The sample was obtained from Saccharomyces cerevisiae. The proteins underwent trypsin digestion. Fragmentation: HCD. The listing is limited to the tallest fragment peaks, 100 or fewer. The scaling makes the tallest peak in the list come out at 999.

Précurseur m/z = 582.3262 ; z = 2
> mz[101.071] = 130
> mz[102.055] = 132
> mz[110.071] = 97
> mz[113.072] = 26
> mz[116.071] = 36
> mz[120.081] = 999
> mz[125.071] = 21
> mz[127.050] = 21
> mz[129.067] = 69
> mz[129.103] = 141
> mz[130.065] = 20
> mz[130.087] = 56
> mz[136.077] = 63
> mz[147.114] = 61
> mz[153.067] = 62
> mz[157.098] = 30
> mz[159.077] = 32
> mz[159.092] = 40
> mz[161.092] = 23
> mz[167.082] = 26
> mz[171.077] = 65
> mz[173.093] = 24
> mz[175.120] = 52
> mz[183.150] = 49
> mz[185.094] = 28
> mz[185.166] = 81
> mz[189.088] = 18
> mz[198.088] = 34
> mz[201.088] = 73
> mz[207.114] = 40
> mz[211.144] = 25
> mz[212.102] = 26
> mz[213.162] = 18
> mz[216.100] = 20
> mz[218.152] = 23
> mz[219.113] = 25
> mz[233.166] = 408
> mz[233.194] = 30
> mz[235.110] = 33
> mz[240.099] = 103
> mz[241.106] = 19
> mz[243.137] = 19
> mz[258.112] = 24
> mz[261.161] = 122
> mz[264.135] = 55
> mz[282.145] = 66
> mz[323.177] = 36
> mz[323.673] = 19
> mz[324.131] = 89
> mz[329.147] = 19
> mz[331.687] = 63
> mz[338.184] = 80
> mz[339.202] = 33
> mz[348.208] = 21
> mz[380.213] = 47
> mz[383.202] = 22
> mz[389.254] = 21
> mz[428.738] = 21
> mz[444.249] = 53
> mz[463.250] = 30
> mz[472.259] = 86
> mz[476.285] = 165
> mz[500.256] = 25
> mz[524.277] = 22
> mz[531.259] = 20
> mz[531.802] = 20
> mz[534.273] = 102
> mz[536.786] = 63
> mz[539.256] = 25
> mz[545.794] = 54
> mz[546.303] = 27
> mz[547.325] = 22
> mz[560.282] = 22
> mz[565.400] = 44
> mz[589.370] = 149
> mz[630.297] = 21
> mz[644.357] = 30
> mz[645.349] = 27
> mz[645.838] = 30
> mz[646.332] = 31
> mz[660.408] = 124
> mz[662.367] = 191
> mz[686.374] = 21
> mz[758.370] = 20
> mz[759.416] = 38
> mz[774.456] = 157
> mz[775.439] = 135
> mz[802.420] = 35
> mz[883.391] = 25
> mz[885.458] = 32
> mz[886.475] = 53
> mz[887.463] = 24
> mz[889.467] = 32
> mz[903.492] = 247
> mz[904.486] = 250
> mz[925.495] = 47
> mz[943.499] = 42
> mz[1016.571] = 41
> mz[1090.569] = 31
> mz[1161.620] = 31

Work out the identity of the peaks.
y1 +R	175.12
y3 +TI	389.25
y4 +S	476.29
y5 +I	589.37
y6 +A	660.41
y7 +N	774.46
y8 +E	903.49
y9 +L	1016.57
b2 +FL	261.16
y8-17	886.48
b7-17	758.37
a2	233.17
imm(E)	102.06
imm(F)	120.08

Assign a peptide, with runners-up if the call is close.
FLENAISTIR
Conf.: confident, 99%

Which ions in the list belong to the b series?
b2.

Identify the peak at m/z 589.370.
At m/z 589.370: y5, corresponding to the last 5 residues (ISTIR), charge 1+.